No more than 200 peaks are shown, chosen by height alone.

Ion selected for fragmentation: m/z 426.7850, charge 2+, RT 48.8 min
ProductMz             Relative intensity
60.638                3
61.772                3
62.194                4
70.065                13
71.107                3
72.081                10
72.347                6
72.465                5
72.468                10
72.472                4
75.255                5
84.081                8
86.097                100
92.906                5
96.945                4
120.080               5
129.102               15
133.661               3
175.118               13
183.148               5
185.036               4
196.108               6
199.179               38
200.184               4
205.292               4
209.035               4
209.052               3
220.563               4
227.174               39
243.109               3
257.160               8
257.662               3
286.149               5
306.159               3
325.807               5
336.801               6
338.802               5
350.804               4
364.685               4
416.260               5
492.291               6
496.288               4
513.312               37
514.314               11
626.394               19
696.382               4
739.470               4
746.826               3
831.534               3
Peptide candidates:
1) ILLPLQR, 98%
Modified residues: none
Calculated mass: 851.5593 Da
Precursor mass error: -4.5 ppm
Backbone bonds with an ion: 4 of 6
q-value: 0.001
Protein: Putative Regulatory protein, MerR family (NITMOv2_0130, A0A0K2G6L3)
Taxon: Nitrospira moscoviensis
Neutral mass: 851.555 Da
Residues the ladder does not order: L5-Q6
Annotated peaks: 175.118 (y1), 416.260 (y3), 513.312 (y4), 257.160 (y4++), 626.394 (y5), 227.174 (b2), 286.149 (y2-NH3), 496.288 (y4-NH3), 199.179 (a2), 70.065 (immonium P), 86.097 (immonium L/I), 200.184 (a2 isotope), 257.662 (y4++ isotope), 514.314 (y4 isotope)

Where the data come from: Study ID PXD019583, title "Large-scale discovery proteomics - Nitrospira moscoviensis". Sample from Nitrospira moscoviensis. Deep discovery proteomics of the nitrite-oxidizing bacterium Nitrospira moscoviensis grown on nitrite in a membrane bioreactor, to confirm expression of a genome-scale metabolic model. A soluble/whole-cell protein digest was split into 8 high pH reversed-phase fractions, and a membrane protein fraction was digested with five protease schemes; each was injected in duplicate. Sample conditions: run type: fraction series; strain: M-1; genome: NZ_CP011801.1; material: cells; medium: NOB mineral salts medium with nitrite; setting: membrane bioreactor, steady state; extract: soluble protein fraction, high pH reversed-phase fractionated; fraction: high pH fraction 7. Digestion protease: trypsin. Tandem mass spectra were obtained on Q Exactive.